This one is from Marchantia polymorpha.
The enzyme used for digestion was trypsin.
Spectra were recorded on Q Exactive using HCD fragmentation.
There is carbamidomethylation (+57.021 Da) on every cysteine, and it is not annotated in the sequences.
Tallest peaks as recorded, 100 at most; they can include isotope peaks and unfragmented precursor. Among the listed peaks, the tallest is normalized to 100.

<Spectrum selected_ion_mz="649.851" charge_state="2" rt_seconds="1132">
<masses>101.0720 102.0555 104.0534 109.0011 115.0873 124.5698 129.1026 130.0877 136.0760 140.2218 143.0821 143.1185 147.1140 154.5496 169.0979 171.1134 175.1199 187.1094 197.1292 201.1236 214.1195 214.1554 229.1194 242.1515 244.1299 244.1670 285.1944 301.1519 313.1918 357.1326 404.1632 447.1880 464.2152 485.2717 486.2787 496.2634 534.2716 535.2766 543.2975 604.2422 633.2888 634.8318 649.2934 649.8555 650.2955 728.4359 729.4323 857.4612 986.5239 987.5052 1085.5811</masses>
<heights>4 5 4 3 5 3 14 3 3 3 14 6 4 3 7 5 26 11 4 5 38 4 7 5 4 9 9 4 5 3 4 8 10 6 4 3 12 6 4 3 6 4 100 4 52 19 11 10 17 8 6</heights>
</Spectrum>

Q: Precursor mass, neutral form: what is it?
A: Evaluating 2 × (m/z − 1.00728) gives 1297.687 Da.

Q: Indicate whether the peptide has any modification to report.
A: The answer is no.

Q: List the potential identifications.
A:
1) AAAVEEPSTAKPK [confident, 99%]

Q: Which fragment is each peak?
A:
y1 +K	147.1140
y2 +P	244.1670
y7	728.4359
y8 +E	857.4612
y9 +E	986.5239
y10 +V	1085.5811
y10++	543.2975
b2 +AA	143.0821
b3 +A	214.1195
b4 +V	313.1918
y1-H2O	129.1026
y1-NH3	130.0877
a2	115.0873
a4	285.1944
p++	649.8555
internal AAV	242.1515
internal PSTAK	485.2717
imm E	102.0555
internal PSTAK isotope	486.2787

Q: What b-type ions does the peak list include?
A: b2, b3 and b4.

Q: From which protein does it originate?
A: Uncharacterized protein (AXG93_4486s1110, A0A176W938), residues 403 to 415 (shared; other genes: 1).

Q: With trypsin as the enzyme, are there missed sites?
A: No, none.